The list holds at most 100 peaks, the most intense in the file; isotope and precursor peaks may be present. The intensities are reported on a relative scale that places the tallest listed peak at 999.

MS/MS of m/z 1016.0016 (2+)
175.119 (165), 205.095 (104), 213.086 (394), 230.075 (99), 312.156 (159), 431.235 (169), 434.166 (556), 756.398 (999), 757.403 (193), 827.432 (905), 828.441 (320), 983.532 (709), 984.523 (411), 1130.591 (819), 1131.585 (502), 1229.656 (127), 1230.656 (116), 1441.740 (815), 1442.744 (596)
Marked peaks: y1 +R 175.12, y4 +AAN 431.24, y7 +PVE 756.40, y8 +A 827.43, y10 +GV 983.53, y11 +F 1130.59, y12 +V 1229.66, y14 +PD 1441.74, internal-FG 205.10, internal-DP 213.09, internal-ND 230.08, internal-PDV 312.16, internal-FGND 434.17, y7 isotope 757.40, y8 isotope 828.44, y11 isotope 1131.59, y12 isotope 1230.66, y14 isotope 1442.74
First choice: GVFGNDPDVFGVAPVEAANR
Match probability: 0.90
Calculated monoisotopic mass: 2029.9858 Da | Matched intensity: 95% | Backbone bonds with an ion: 8 of 19 | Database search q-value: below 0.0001 | Observed mass: 2029.989 Da

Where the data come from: The analysed material came from Microbacterium sp. LEw-1055. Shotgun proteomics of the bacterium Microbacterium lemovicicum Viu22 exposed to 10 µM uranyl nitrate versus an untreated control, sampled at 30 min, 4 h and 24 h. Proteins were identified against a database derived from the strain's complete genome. The sample: strain: Viu22. The protease here was trypsin. Instrument: Q Exactive HF.